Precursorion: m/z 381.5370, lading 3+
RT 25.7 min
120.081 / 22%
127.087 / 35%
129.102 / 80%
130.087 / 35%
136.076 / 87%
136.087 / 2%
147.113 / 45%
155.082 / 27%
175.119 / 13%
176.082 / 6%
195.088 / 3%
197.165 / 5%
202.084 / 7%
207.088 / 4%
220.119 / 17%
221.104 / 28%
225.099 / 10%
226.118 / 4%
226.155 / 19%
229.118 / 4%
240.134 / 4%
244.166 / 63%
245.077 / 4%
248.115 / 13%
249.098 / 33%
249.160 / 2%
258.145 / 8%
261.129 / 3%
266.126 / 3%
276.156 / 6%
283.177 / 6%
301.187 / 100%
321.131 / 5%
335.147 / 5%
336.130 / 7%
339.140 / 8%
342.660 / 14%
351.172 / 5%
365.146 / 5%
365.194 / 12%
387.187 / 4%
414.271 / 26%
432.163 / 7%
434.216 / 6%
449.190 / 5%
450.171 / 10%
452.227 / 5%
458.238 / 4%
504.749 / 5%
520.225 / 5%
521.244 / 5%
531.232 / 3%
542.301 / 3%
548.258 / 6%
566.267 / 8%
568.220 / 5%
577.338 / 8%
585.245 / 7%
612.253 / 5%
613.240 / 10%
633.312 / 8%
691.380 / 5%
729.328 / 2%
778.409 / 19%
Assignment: VQHSNYLGPK
Probability correct: 0.99
PTMs: none
Intensity explained: 69%
Bonds covered: 8 of 9
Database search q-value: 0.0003
From protein: Modulator of DNA gyrase family protein (TDE_1310, Q73N46)
Residues: 411-420
Precursor neutral mass: 1141.589 Da
Interpreted peaks: 147.113 -> y(1)+, 244.166 -> y(2)+, 301.187 -> y(3)+, 414.271 -> y(4)+, 577.338 -> y(5)+, 691.380 -> y(6)+, 778.409 -> y(7)+, 458.238 -> y(8)++, 365.194 -> b(3)+, 452.227 -> b(4)+, 566.267 -> b(5)+, 729.328 -> b(6)+, 129.102 -> y(1)-H2O+, 130.087 -> y(1)-NH3+, 226.155 -> y(2)-H2O+, 283.177 -> y(3)-H2O+, 434.216 -> b(4)-H2O+, 548.258 -> b(5)-H2O+, 127.087 -> int. GP-CO, 155.082 -> int. GP, 202.084 -> int. SN, 207.088 -> int. HS-H2O, 225.099 -> int. HS, 266.126 -> int. QH, 321.131 -> int. HSN-H2O, 339.140 -> int. HSN, 365.146 -> int. SNY, 136.076 -> Y immonium

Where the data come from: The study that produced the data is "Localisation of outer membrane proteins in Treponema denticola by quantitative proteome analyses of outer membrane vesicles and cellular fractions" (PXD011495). Species: Treponema denticola ATCC 35405. Digestion was done with trypsin. Acquisition details: instrument Q Exactive, fragmentation HCD.